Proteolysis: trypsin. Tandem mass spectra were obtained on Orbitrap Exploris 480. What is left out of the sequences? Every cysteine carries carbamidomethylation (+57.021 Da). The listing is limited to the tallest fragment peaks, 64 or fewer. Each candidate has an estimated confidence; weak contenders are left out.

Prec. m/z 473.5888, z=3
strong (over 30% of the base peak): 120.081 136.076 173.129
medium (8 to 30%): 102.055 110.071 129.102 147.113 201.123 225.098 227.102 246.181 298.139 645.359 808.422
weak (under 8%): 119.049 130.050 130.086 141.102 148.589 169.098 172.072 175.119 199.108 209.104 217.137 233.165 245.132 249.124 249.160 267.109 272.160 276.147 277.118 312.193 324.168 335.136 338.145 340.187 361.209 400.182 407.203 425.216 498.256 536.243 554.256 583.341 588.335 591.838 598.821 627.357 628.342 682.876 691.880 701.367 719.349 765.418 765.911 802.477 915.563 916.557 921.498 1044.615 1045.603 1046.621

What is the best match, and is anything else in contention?
SIAPEIYGNLDVK [firm]

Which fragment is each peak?
147.113 y1
246.181 y2
361.209 y3
588.335 y5
645.359 y6
808.422 y7
921.498 y8
201.123 b2
272.160 b3
498.256 b5
129.102 y1-H2O
130.086 y1-NH3
173.129 a2
141.102 int. AP-CO
169.098 int. AP
172.072 int. GN
199.108 int. PE-CO
227.102 int. PE
298.139 int. APE
335.136 int. YGN
340.187 int. PEI
400.182 int. GNLD
102.055 imm(E)
136.076 imm(Y)
Likely interfering peptide: HSVTEYIFEAHEIIKREEK, charge 5, m/z 472.45; its peaks: b2 225.098, b3 324.168, b4 425.216, b5 554.256, y6 802.477, y7 915.563